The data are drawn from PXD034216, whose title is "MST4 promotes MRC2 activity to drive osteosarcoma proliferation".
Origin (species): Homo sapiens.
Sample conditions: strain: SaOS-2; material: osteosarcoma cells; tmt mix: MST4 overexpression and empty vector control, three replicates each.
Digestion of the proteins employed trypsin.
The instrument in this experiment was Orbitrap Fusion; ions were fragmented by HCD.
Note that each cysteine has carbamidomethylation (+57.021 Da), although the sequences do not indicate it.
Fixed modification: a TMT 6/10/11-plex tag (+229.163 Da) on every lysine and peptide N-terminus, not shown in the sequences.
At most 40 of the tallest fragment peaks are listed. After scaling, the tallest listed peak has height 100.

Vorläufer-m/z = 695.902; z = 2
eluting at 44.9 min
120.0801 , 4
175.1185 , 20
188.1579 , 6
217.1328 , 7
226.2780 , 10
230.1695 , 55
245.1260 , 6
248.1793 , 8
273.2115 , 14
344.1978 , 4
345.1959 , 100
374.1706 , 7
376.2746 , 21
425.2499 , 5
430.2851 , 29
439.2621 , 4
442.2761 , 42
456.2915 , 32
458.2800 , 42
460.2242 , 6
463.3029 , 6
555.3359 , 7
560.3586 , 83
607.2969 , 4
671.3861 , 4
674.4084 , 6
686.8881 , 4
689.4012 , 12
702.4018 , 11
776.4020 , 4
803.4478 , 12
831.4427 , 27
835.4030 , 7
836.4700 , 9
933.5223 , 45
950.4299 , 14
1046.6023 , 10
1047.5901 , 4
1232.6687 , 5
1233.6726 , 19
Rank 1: DLPFEPSK
Est. probability: 99%
Modified residues: only the fixed ones | Formula: C59[13C]8H105N11[15N]2O18 | Calculated mass: 1389.7910 Da | Cleavages seen: 7 of 7 | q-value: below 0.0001 | Protein match: Protein ECT2 (ECT2, Q9H8V3) | Protein positions: 320-327 | Organism: Homo sapiens | Observed mass: 1389.789 Da | Order not shown by the fragments: none
Interpreted peaks: b1 at 345.1959 | y3 at 560.3586 | intact tag at 230.1695 | y6 at 933.5223 | b2 at 458.2800 | a2 at 430.2851 | b5 at 831.4427 | y1 at 376.2746 | a5 at 803.4478 | y4 at 689.4012 | b4 at 702.4018 | y7 at 1046.6023 | y5 at 836.4700 | internal PF-CO at 217.1328 | b3 at 555.3359 | internal PFE at 374.1706 | a4 at 674.4084 | y2 at 463.3029 | internal PF at 245.1260 | y4-H2O at 671.3861 | immonium F at 120.0801